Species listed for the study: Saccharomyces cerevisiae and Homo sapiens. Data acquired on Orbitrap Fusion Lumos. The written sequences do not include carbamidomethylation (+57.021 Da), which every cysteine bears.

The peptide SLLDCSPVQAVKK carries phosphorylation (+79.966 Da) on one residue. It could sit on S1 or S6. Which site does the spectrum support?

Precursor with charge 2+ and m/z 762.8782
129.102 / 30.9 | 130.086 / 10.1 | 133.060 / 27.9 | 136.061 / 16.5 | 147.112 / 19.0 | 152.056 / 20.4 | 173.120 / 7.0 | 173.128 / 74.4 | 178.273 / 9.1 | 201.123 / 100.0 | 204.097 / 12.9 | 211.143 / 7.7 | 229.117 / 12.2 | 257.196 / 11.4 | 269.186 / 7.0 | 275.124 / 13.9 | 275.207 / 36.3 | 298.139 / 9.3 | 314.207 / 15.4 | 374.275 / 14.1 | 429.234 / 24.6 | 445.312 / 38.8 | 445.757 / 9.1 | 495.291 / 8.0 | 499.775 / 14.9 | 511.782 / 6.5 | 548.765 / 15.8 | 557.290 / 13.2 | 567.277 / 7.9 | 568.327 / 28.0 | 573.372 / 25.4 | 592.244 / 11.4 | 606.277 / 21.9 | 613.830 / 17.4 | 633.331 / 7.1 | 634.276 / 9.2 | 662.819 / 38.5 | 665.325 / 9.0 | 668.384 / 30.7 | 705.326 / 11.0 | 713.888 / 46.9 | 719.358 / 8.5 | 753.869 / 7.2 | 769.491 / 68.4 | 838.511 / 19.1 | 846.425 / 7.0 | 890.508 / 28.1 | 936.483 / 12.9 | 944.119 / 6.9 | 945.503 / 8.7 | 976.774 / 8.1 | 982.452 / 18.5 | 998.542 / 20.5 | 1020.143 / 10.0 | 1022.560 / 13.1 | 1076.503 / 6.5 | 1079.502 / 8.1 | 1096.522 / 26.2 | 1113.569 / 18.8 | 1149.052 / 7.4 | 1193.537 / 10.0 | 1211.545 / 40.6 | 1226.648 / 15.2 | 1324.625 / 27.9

Answer: S6 (SLLDCS(ph)PVQAVKK). Agreement with b2 at 201.123, y11++ at 662.819 and y10 at 1211.545 is found for S6 but not for S1.

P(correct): 0.99
Fragment assignments: 129.102 y1-H2O; 130.086 y1-NH3; 147.112 y1; 173.128 a2; 201.123 b2; 229.117 internal LD; 257.196 y2-H2O; 275.207 y2; 314.207 b3; 374.275 y3; 429.234 b4; 445.312 y4; 495.291 internal PVQAV; 499.775 y9-H3PO4++; 548.765 y9++; 557.290 y10-H3PO4++; 573.372 y5; 606.277 y10++; 613.830 y11-H3PO4++; 662.819 y11++; 713.888 parent-H3PO4++; 719.358 y12++; 753.869 parent-H2O++; 769.491 y7; 838.511 y8-H3PO4; 936.483 y8; 998.542 y9-H3PO4; 1079.502 y9-NH3; 1096.522 y9; 1113.569 y10-H3PO4; 1193.537 y10-H2O; 1211.545 y10; 1226.648 y11-H3PO4; 1324.625 y11